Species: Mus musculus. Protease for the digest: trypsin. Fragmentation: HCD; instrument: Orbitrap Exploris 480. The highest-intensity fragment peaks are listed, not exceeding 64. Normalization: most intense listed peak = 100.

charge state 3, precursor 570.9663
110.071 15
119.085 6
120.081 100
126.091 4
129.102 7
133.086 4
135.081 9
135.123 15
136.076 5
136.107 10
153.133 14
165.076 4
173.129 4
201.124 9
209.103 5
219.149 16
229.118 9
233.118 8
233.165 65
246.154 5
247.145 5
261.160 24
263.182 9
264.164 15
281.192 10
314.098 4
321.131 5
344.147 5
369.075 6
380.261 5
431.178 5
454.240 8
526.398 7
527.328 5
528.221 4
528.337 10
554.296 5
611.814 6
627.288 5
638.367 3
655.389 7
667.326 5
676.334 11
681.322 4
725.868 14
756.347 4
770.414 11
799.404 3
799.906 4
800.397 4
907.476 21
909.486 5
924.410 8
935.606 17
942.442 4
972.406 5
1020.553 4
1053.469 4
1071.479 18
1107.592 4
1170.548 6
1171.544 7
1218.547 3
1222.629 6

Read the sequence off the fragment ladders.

Converting the precursor at m/z 570.9663 (3+) to neutral mass gives 1709.877 Da.

Take water plus a proton (19.018) as the start and read the y series from the C-terminus:
y1 153.133: +134.115 = K(+6.02)
y2 281.192: +128.059 = Q
y3 380.261: +99.069 = V
y4 527.328: +147.067 = F
y5 655.389: +128.061 = Q
y6 770.414: +115.025 = D
y7 907.476: +137.062 = H
y8 1020.553: +113.077 = L/I
y9 1107.592: +87.039 = S
y10 1222.629: +115.037 = D
MH+ exceeds the last y ion by 488.26, corresponding to a gap of unknown composition

So far the sequence reads {488.26}DSLHDQFVQK[Label:13C(6)], with masses in place of the unread parts. L = Leu or Ile.

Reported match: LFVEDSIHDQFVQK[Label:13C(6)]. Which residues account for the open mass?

The gap of 488.26 is LFVE, calculated 488.263.
The whole peptide comes to 1709.872 Da, against 1709.877 measured.

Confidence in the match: 99%
Labelled peaks: 153.133 y1, 281.192 y2, 380.261 y3, 527.328 y4, 655.389 y5, 770.414 y6, 907.476 y7, 454.240 y7^2, 1020.553 y8, 1107.592 y9, 554.296 y9^2, 1222.629 y10, 611.814 y10^2, 676.334 y11^2, 725.868 y12^2, 799.404 y13^2, 261.160 b2, 135.123 y1-H2O, 136.107 y1-NH3, 263.182 y2-H2O, 638.367 y5-NH3, 667.326 y11-H2O^2, 233.165 a2, 173.129 int SI-CO, 201.124 int SI, 219.149 int FV-CO, 229.118 int VE, 247.145 int FV, 344.147 int VED, 431.178 int VEDS, 528.221 int HDQF, 110.071 imm(H), 120.081 imm(F), 799.906 y13^2 iso1